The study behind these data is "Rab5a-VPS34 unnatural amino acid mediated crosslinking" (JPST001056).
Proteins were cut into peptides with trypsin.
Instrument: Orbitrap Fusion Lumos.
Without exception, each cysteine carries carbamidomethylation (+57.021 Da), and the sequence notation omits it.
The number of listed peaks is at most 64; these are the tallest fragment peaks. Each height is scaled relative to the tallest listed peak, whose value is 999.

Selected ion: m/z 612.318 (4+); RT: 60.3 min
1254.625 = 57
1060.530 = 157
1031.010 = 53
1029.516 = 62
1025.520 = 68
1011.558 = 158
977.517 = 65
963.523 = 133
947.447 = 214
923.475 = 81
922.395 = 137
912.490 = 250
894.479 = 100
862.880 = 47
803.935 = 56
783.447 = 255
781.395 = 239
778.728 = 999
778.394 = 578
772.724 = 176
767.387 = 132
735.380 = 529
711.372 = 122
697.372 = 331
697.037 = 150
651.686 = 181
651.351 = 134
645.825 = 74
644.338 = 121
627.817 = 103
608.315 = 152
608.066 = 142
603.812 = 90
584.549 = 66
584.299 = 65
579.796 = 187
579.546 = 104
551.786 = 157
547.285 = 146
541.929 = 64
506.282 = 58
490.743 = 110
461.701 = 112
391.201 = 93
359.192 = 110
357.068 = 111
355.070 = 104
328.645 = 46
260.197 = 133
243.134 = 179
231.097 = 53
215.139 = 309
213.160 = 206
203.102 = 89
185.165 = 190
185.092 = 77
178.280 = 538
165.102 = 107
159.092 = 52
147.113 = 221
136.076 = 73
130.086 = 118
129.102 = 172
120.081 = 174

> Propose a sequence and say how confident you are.
IEDHSIRELVTQMIHREPDK
Estimated probability: 0.99

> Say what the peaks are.
y19(3+)+i 778.728, y19(3+) 778.394, y18(3+) 735.380, y17(3+)+i 697.372, a2 215.139, y6 781.395, y1 147.113, y16(3+)+i 651.686, b2 243.134, y1-H2O 129.102, y18(4+) 551.786, precursor-NH3(4+)+i 608.315, y17(3+) 697.037, b9(2+) 547.285, precursor-NH3(4+) 608.066, y16(3+) 651.351, b19(3+) 767.387, b12(2+) 711.372, y5 644.338, y1-NH3 130.086, y3 359.192, b8(2+) 490.743, y10(2+) 627.817, y7 894.479, y6(2+) 391.201, y8 1025.520, y10 1254.625